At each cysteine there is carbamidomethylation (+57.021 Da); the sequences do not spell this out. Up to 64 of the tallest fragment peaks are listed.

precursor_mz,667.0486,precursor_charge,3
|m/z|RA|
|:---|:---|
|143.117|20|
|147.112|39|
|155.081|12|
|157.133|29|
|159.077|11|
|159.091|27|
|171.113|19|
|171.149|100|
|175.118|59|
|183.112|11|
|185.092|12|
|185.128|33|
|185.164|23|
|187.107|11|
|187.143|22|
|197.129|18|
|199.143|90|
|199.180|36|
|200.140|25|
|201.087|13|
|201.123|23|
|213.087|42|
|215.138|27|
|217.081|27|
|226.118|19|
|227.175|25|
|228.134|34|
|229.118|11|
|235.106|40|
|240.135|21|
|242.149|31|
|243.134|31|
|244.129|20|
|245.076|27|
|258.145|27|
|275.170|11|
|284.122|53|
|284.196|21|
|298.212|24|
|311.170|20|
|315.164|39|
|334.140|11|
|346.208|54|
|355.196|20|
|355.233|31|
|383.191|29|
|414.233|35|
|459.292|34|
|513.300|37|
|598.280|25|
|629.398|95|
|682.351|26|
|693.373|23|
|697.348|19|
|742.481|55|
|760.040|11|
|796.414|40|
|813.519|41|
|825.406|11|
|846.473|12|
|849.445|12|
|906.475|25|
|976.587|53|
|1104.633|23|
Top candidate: VVVSGAPDAVQYALGLIAQK
Estimated probability: 90%
Modified residues: none | Cleavages seen: 13 of 19 | Protein: K Homology domain-containing protein (PANT1444_LOCUS4933, A0A7S0EB33) | Location: 100-119 | Protein's organism: Phaeocystis antarctica | Measured neutral mass: 1998.124 Da | Stretches of unproven order: S4-A6, P7-A9, G15-L16
Labelled peaks:
- y1, 147.112
- a2, 171.149
- b2, 199.143
- GAP internal, 226.118
- ALG internal, 242.149
- VSG internal, 244.129
- y2-NH3, 258.145
- y2, 275.170
- APD internal, 284.122
- LGL internal, 284.196
- b3, 298.212
- VSGA internal, 315.164
- y3, 346.208
- ALGL internal, 355.233
- PDAV internal, 383.191
- y4, 459.292
- b6, 513.300
- y6, 629.398
- y7, 742.481
- b9, 796.414
- y8, 813.519
- y9, 976.587
- y10, 1104.633

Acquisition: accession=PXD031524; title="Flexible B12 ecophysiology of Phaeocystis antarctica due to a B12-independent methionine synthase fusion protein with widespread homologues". The sample is from Phaeocystis antarctica. Digestion protease: trypsin. Which instrument? Q Exactive.